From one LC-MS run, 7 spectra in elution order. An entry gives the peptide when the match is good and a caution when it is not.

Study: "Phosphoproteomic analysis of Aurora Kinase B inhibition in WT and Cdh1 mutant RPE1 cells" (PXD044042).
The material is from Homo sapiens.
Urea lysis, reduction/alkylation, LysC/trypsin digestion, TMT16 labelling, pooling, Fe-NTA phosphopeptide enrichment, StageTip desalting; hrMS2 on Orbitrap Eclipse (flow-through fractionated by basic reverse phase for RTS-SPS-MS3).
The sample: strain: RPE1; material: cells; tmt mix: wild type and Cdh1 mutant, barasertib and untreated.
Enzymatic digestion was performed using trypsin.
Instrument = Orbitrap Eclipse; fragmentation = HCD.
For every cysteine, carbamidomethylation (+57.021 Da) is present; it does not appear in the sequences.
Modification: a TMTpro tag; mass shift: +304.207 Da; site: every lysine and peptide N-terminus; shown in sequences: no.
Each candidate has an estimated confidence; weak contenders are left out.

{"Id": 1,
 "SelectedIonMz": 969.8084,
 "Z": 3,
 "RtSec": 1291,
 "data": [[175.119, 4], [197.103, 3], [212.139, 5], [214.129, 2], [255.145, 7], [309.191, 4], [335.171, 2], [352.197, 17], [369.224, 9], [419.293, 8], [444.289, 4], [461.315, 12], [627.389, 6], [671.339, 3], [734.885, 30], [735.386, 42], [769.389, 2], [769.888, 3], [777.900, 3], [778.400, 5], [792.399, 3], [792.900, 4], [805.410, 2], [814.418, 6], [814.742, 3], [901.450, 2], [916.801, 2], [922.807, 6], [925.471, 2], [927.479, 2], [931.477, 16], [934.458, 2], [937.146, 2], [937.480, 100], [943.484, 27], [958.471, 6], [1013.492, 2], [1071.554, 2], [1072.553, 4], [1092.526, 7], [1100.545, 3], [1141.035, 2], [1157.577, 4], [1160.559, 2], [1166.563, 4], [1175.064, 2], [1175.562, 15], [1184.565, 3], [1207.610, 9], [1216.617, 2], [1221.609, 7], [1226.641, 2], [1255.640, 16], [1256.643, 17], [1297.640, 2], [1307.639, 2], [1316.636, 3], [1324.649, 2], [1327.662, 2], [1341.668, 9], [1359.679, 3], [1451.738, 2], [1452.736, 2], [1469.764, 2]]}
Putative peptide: RPS(+79.97)GTGTGPEDGRPSLGSPYGQPPR
Estimated probability: 0.60
Alternative assignments: RPSGT(+79.97)GTGPEDGRPSLGSPYGQPPR (0.15); RPSGTGT(+79.97)GPEDGRPSLGSPYGQPPR (0.15)
What each peak is for the first candidate: 175.12 y1+ | 255.15 y2-NH3+ | 352.20 y3-NH3+ | 369.22 y3+ | 461.32 b1+ | 627.39 b3-H3PO4+ | 671.34 b11-H3PO4++ | 734.89 y14++ | 735.39 y14++ isotope | 777.90 b13-H3PO4++ | 778.40 b13-H3PO4++ isotope | 792.40 y15++ | 792.90 y15++ isotope | 814.42 y7+ | 901.45 y8+ | 937.15 prec-H3PO4+++ | 958.47 y9+ | 1071.55 y10+ | 1175.06 y24-H3PO4++ | 1226.64 b10-H3PO4+ | 1255.64 y12+ | 1256.64 y12+ isotope | 1341.67 b11-H3PO4+ | 1451.74 y14-NH3+ | 1452.74 y14-NH3+ isotope

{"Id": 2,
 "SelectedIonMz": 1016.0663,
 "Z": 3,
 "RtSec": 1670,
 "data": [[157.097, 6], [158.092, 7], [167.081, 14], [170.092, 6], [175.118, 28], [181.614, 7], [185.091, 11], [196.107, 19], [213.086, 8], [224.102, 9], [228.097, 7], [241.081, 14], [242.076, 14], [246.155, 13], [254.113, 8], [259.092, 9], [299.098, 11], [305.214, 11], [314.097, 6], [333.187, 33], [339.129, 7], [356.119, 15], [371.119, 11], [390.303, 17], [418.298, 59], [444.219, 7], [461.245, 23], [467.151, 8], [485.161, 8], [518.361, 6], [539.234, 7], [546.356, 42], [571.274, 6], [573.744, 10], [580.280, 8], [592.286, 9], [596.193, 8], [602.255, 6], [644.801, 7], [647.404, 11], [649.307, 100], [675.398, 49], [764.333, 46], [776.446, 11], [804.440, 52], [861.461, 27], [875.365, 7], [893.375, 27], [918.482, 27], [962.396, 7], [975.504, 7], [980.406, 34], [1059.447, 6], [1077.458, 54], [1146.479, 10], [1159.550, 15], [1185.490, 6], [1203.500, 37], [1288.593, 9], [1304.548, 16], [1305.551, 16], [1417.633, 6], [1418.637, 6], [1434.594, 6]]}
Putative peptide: LQEEGGGS(+79.97)DEEETGS(+79.97)PSEDGMQSAR
Estimated probability: 0.99
Modifications: phosphorylation on S8 and phosphorylation on S15
Precursor error: +0.5 ppm
Share of listed intensity explained: 83%
What each peak is: 157.10 internal PS-CO | 158.09 y1-NH3+ | 167.08 internal PS-H2O | 175.12 y1+ | 185.09 internal PS | 241.08 internal EE-H2O | 246.16 y2+ | 259.09 internal EE | 305.21 cleaved tag | 333.19 y3+ | 390.30 a1+ | 418.30 b1+ | 444.22 y4-NH3+ | 461.25 y4+ | 518.36 a2+ | 539.23 y10++ | 546.36 b2+ | 573.74 y11-H3PO4++ | 592.29 y5+ | 602.26 y12-H3PO4++ | 647.40 a3+ | 649.31 y6+ | 675.40 b3+ | 764.33 y7+ | 776.45 a4+ | 804.44 b4+ | 861.46 b5+ | 875.37 y8-H2O+ | 893.38 y8+ | 918.48 b6+ | 962.40 y9-H2O+ | 975.50 b7+ | 980.41 y9+ | 1059.45 y10-H2O+ | 1077.46 y10+ | 1146.48 y11-H3PO4+ | 1159.55 b9-H3PO4+ | 1203.50 y12-H3PO4+ | 1288.59 b10-H3PO4+ | 1304.55 y13-H3PO4+ | 1305.55 y13-H3PO4+ isotope | 1417.63 b11-H3PO4+ | 1418.64 b11-H3PO4+ isotope

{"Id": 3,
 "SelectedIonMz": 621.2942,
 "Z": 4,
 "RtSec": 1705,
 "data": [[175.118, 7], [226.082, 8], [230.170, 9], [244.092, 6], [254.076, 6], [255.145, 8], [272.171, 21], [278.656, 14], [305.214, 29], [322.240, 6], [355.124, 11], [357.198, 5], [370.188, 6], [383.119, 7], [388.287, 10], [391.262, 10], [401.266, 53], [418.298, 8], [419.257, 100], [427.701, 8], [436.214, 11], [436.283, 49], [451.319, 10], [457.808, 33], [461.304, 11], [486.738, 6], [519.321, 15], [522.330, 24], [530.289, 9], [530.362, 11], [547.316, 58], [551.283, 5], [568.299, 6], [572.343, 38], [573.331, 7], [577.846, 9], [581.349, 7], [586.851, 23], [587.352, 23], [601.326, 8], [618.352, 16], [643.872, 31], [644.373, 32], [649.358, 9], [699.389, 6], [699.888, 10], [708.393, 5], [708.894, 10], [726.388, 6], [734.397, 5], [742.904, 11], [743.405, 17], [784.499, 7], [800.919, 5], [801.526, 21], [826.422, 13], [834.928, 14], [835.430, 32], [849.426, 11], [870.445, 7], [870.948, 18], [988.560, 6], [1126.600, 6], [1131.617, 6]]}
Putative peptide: NQAS(+79.97)DS(+79.97)ENEELPKPR
Estimated probability: 0.99
Modifications: phosphorylation on S4 and phosphorylation on S6
Precursor error: +1.7 ppm
Share of listed intensity explained: 60%
What each peak is: 175.12 y1+ | 226.08 internal EN-H2O | 244.09 internal EN | 255.15 y2-NH3+ | 272.17 y2+ | 305.21 cleaved tag | 391.26 a1+ | 401.27 y4++ | 419.26 b1+ | 457.81 y5++ | 519.32 a2+ | 522.33 y6++ | 530.29 b2-NH3+ | 530.36 internal PK | 547.32 b2+ | 577.85 y7-H2O++ | 586.85 y7++ | 587.35 y7++ isotope | 601.33 b3-NH3+ | 618.35 b3+ | 643.87 y8++ | 644.37 y8++ isotope | 699.39 y9-H2O++ | 708.39 y9++ | 742.90 y10-H3PO4++ | 743.41 y10-H3PO4++ isotope | 784.50 y4-NH3+ | 801.53 y4+

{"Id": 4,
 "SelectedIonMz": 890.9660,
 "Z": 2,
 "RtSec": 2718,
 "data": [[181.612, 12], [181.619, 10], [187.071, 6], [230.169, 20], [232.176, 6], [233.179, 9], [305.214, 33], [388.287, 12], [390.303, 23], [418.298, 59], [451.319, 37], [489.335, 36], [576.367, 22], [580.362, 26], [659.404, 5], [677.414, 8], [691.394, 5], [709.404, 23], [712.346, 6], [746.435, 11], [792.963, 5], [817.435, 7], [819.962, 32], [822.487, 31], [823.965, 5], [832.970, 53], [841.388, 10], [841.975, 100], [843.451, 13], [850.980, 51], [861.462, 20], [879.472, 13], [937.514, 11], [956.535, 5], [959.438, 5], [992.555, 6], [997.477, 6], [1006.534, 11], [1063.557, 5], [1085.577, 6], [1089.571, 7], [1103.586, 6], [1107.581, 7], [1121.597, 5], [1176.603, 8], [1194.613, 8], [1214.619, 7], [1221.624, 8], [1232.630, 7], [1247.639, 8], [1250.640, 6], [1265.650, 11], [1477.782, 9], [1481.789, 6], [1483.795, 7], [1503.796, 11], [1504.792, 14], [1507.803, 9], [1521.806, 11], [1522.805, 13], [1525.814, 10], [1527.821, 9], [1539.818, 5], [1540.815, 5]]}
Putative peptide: LASTS(+79.97)DIEEK
Estimated probability: 0.98
Modifications: phosphorylation on S5
Precursor error: +1.2 ppm
Share of listed intensity explained: 52%
What each peak is: 305.21 cleaved tag | 390.30 a1+ | 418.30 b1+ | 451.32 y1+ | 489.34 b2+ | 576.37 b3+ | 580.36 y2+ | 659.40 b4-H2O+ | 677.41 b4+ | 691.39 y3-H2O+ | 709.40 y3+ | 746.44 b5-H3PO4+ | 822.49 y4+ | 841.98 prec-H3PO4++ | 861.46 b6-H3PO4+ | 937.51 y5+ | 959.44 b6+ | 1006.53 y6-H3PO4+ | 1103.59 b8-H3PO4+ | 1107.58 y7-H3PO4+ | 1194.61 y8-H3PO4+ | 1232.63 b9-H3PO4+ | 1265.65 y9-H3PO4+

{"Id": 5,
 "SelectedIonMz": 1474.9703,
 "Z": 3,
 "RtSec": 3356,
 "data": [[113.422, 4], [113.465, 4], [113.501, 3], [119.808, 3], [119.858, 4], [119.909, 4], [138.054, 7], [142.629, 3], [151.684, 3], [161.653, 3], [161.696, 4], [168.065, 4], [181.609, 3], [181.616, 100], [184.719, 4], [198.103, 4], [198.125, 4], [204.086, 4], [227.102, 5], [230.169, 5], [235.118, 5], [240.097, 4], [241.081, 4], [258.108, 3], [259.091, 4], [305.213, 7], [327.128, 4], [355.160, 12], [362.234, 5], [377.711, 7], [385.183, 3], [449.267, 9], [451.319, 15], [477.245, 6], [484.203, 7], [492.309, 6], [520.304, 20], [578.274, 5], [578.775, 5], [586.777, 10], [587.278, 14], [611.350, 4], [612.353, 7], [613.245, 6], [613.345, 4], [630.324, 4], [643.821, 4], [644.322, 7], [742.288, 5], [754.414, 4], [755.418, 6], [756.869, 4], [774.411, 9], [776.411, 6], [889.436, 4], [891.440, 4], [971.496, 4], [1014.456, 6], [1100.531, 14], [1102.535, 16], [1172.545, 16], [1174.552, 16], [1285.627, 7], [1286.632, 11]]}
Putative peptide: GSAPHSESDLPEQEEEILGS(+79.97)DDDEQEDPNDYCK
Estimated probability: 0.90
Modifications: phosphorylation on S20
Precursor error: +2.6 ppm
Share of listed intensity explained: 39%
What each peak is: 305.21 cleaved tag | 327.13 internal DPN | 355.16 internal PEQ | 362.23 b1+ | 377.71 b5++ | 449.27 b2+ | 451.32 y1+ | 484.20 internal PEQE | 492.31 a3+ | 520.30 b3+ | 586.78 b9++ | 587.28 b9++ isotope | 611.35 y2+ | 613.25 internal PEQEE | 742.29 internal PEQEEE | 754.41 b5+ | 774.41 y3+ | 889.44 y4+ | 1100.53 y6+ | 1172.55 b9+ | 1285.63 b10+ | 1286.63 b10+ isotope

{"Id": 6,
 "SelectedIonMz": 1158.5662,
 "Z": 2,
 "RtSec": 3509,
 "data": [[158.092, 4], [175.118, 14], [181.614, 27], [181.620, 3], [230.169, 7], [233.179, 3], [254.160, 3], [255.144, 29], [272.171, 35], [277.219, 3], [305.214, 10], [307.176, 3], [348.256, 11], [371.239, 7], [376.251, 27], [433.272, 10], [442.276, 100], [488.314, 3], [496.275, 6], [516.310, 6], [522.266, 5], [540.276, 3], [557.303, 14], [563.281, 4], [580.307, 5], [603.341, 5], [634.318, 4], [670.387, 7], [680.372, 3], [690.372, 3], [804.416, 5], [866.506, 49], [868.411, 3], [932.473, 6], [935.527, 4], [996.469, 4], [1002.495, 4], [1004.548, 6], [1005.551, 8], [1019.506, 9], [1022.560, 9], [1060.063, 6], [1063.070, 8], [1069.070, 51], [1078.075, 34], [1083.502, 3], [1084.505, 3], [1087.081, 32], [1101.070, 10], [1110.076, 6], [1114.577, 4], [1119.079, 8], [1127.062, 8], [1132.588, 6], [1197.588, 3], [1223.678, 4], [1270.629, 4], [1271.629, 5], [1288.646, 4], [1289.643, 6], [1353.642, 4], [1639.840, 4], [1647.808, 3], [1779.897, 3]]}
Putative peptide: AGM(+15.99)SSNQSISS(+79.97)PVLDAVPR
Estimated probability: 0.95
Modifications: oxidation on M3 and phosphorylation on S11
Precursor error: +1.1 ppm
Share of listed intensity explained: 58%
What each peak is: 158.09 y1-NH3+ | 175.12 y1+ | 254.16 y2-H2O+ | 255.14 y2-NH3+ | 272.17 y2+ | 305.21 cleaved tag | 348.26 a1+ | 371.24 y3+ | 376.25 b1+ | 433.27 b2+ | 442.28 y4+ | 496.28 internal PVLDA | 516.31 b3-CH4SO+ | 540.28 y5-NH3+ | 557.30 y5+ | 580.31 b3+ | 603.34 b4-CH4SO+ | 670.39 y6+ | 690.37 b5-CH4SO+ | 804.42 b6-CH4SO+ | 866.51 y8+ | 868.41 b6+ | 932.47 b7-CH4SO+ | 935.53 y9-H3PO4+ | 996.47 b7+ | 1019.51 b8-CH4SO+ | 1022.56 y10-H3PO4+ | 1083.50 b8+ | 1084.51 b8+ isotope | 1132.59 b9-CH4SO+

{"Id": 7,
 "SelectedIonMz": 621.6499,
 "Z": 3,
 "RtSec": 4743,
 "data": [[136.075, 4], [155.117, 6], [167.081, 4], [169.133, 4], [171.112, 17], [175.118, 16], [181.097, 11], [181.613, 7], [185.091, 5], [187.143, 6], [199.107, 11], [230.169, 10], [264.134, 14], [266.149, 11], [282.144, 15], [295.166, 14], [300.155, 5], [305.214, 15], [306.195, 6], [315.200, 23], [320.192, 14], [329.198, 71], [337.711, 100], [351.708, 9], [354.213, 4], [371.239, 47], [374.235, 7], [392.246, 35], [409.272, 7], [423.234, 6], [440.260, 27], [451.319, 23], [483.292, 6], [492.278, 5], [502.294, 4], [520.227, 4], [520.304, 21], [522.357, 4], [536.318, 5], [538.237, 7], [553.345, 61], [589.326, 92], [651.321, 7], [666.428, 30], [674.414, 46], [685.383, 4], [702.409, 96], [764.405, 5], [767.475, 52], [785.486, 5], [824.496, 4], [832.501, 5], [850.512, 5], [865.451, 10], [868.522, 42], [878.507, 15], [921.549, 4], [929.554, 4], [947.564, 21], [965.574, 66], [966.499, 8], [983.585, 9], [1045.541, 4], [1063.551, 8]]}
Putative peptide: SQS(+79.97)LPTTLLS(+79.97)PVR
Estimated probability: 0.99
Modifications: phosphorylation on S3 and phosphorylation on S10
Precursor error: +0.1 ppm
Share of listed intensity explained: 60%
What each peak is: 171.11 internal PT-CO | 175.12 y1+ | 181.10 internal PT-H2O | 199.11 internal PT | 282.14 internal PTT-H2O | 300.16 internal PTT | 305.21 cleaved tag | 354.21 y3-NH3+ | 371.24 y3+ | 392.25 b1+ | 440.26 y4-H3PO4+ | 483.29 y9-H3PO4++ | 502.29 b2-H2O+ | 520.23 y4-H2O+ | 520.30 b2+ | 538.24 y4+ | 553.35 y5-H3PO4+ | 589.33 b3-H3PO4+ | 651.32 y5+ | 666.43 y6-H3PO4+ | 702.41 b4-H3PO4+ | 764.41 y6+ | 767.48 y7-H3PO4+ | 865.45 y7+ | 868.52 y8-H3PO4+ | 965.57 y9-H3PO4+ | 966.50 y8+ | 1045.54 y9-H2O+ | 1063.55 y9+